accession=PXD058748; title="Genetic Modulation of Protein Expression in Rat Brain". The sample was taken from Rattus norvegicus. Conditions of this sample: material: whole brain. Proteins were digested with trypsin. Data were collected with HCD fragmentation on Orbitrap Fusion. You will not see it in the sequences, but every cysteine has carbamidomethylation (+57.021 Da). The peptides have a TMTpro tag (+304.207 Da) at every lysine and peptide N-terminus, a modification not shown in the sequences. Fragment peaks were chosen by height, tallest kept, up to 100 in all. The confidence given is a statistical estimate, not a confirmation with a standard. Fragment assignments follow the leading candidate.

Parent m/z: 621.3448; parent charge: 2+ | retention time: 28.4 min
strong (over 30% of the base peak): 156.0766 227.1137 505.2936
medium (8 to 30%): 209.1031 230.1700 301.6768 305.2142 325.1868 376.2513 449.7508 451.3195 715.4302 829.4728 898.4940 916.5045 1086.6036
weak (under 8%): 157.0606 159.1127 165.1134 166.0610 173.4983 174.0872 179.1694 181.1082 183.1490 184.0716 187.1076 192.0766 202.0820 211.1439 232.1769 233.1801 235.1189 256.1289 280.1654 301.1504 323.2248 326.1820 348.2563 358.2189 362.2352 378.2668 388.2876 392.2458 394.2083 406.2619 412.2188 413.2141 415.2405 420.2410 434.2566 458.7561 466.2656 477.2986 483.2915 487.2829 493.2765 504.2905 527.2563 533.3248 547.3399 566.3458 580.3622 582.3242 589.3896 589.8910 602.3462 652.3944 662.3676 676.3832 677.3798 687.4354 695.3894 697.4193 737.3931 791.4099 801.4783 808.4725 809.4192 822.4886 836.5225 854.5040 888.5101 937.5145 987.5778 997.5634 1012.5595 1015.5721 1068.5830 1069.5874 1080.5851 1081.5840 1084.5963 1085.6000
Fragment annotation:
y1 +H: 156.0766
y2 +A: 227.1137
y3 +V: 326.1820
y4 +S: 413.2141
y5 +N: 527.2563
y7 +PL: 737.3931
b1 +A: 376.2513
b2 +E: 505.2936
b3 +P: 602.3462
b4 +L: 715.4302
b5 +N: 829.4728
b6 +S: 916.5045
b7 +V: 1015.5721
b8 +A: 1086.6036
y2-H2O: 209.1031
b2-H2O: 487.2829
b4-H2O: 697.4193
b6-H2O: 898.4940
b7-H2O: 997.5634
b8-NH3: 1069.5874
a1: 348.2563
a2: 477.2986
a4: 687.4354
a5: 801.4783
a6: 888.5101
a7: 987.5778
internal-SV-CO: 159.1127
internal-NS-CO: 174.0872
internal-PL-CO: 183.1490
internal-NS-H2O: 184.0716
internal-SV: 187.1076
internal-NS: 202.0820
internal-PL: 211.1439
internal-NSV: 301.1504
internal-PLN: 325.1868
internal-PLNS: 412.2188
internal-PLNSVA: 582.3242
cleaved tag: 305.2142
Interpretation: AEPLNSVAH (99%)
Mods: only the fixed ones | Molecular formula: C48[13C]7H89N13[15N]2O17 | Share of listed intensity explained: 74% | Bonds covered: 8 of 8 | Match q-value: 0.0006 | From protein: U6 snRNA-associated Sm-like protein LSm8 (Lsm8, A6IE42) | Location: 88-96 | Organism: Rattus norvegicus